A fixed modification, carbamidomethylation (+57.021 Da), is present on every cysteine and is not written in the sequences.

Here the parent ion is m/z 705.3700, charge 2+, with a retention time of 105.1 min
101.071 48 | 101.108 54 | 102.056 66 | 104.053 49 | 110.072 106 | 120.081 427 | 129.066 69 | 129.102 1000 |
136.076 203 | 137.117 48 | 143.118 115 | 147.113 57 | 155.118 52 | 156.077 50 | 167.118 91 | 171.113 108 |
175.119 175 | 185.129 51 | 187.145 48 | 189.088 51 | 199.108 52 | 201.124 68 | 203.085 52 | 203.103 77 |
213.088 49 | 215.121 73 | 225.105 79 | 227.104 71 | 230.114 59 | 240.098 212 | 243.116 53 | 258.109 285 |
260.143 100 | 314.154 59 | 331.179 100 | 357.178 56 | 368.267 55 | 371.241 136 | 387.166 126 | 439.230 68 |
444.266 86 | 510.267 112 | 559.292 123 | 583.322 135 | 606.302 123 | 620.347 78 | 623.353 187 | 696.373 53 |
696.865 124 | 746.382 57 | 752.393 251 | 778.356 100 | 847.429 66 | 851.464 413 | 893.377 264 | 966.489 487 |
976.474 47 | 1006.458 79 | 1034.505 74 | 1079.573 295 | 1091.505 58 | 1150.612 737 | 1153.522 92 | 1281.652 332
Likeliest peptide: KMALDVEIATYR
How sure: 0.90
Modifications: none
Formula: C62H104N16O19S
Calculated monoisotopic mass: 1408.7384 Da
Error: -9.2 ppm
Explained intensity: 47%
Protein match: Desmin (DES, P17661)
Residues: 395-406
Protein's organism: Homo sapiens
Observed mass: 1408.725 Da
Assignments:
101.071 48 = ? | 101.108 54 = a(1)+ | 102.056 66 = imm E | 104.053 49 = imm M | 110.072 106 = ? | 120.081 427 = ? | 129.066 69 = ? | 129.102 1000 = ? |
136.076 203 = imm Y | 137.117 48 = ? | 143.118 115 = ? | 147.113 57 = ? | 155.118 52 = ? | 156.077 50 = ? | 167.118 91 = ? | 171.113 108 = ? |
175.119 175 = y(1)+ | 185.129 51 = int. AL | 187.145 48 = ? | 189.088 51 = ? | 199.108 52 = ? | 201.124 68 = ? | 203.085 52 = int. MA | 203.103 77 = ? |
213.088 49 = ? | 215.121 73 = ? | 225.105 79 = ? | 227.104 71 = ? | 230.114 59 = ? | 240.098 212 = ? | 243.116 53 = b(2)-NH3+ | 258.109 285 = ? |
260.143 100 = b(2)+ | 314.154 59 = b(3)-NH3+ | 331.179 100 = b(3)+ | 357.178 56 = ? | 368.267 55 = ? | 371.241 136 = ? | 387.166 126 = ? | 439.230 68 = y(3)+ |
444.266 86 = b(4)+ | 510.267 112 = y(4)+ | 559.292 123 = b(5)+ | 583.322 135 = ? | 606.302 123 = ? | 620.347 78 = ? | 623.353 187 = y(5)+ | 696.373 53 = precursor-H2O++ |
696.865 124 = precursor-NH3++ | 746.382 57 = ? | 752.393 251 = y(6)+ | 778.356 100 = ? | 847.429 66 = ? | 851.464 413 = y(7)+ | 893.377 264 = ? | 966.489 487 = y(8)+ |
976.474 47 = ? | 1006.458 79 = ? | 1034.505 74 = ? | 1079.573 295 = y(9)+ | 1091.505 58 = ? | 1150.612 737 = y(10)+ | 1153.522 92 = ? | 1281.652 332 = y(11)+

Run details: Species sampled: Homo sapiens. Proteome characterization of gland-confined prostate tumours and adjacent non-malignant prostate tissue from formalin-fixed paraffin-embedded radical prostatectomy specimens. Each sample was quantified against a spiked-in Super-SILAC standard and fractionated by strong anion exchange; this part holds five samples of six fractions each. Recorded for this sample: material: prostate tissue, formalin-fixed paraffin-embedded; method: Super-SILAC spike-in standard, SAX fractionation, Q Exactive; extract: whole cell protein extract, FASP digest. Peptide fragmentation: HCD.